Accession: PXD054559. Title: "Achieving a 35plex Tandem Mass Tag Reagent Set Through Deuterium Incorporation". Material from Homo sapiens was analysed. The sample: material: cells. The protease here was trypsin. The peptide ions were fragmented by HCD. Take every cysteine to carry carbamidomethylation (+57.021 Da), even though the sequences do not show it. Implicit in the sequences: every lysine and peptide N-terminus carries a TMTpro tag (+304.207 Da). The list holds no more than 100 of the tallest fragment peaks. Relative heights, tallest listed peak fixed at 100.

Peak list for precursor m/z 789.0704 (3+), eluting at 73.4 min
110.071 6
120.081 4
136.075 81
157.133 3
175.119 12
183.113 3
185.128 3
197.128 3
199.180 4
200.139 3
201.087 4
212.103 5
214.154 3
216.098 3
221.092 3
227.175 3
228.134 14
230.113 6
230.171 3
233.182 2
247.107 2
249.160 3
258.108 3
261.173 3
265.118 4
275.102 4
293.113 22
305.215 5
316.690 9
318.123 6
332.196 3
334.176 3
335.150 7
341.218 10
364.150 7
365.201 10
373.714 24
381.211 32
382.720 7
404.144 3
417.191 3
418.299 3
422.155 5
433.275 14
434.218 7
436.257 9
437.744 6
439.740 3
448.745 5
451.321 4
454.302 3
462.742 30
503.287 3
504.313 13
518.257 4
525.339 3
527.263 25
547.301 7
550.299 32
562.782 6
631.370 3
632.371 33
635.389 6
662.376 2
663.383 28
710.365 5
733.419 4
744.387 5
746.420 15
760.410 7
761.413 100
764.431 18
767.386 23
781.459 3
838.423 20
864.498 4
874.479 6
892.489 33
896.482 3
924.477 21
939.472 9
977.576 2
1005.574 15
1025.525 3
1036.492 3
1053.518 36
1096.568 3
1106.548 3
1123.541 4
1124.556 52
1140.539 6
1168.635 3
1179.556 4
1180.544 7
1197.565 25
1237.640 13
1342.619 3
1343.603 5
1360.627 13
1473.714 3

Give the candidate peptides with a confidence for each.
MNLTQLYGSNTAGYIVCR, 0.99

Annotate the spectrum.
175.119 is y1 +R | 335.150 is y2 +C | 434.218 is y3 +V | 547.301 is y4 +I | 710.365 is y5 +Y | 767.386 is y6 +G | 838.423 is y7 +A | 939.472 is y8 +T | 1053.518 is y9 +N | 527.263 is y9++ | 1140.539 is y10 +S | 1197.565 is y11 +G | 1360.627 is y12 +Y | 1473.714 is y13 +L | 436.257 is b1 +M | 550.299 is b2 +N | 663.383 is b3 +L | 764.431 is b4 +T | 892.489 is b5 +Q | 1005.574 is b6 +L | 1168.635 is b7 +Y | 318.123 is y2-NH3 | 417.191 is y3-NH3 | 1036.492 is y9-NH3 | 518.257 is y9-H2O++ | 1179.556 is y11-H2O | 1180.544 is y11-NH3 | 1342.619 is y12-H2O | 1343.603 is y12-NH3 | 746.420 is b4-H2O | 874.479 is b5-H2O | 635.389 is a3 | 864.498 is a5 | 977.576 is a6 | 200.139 is int. NL-CO | 212.103 is int. TQ-H2O | 216.098 is int. NT | 221.092 is int. YG | 228.134 is int. NL | 230.113 is int. TQ | 334.176 is int. LYG | 136.075 is Y immonium | 305.215 is intact tag

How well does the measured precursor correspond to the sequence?
We calculate m/z 789.0703, so the error is +0.1 ppm.

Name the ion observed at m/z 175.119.
The annotation at m/z 175.119 is y1, which stands for the last residue (R), charge 1+.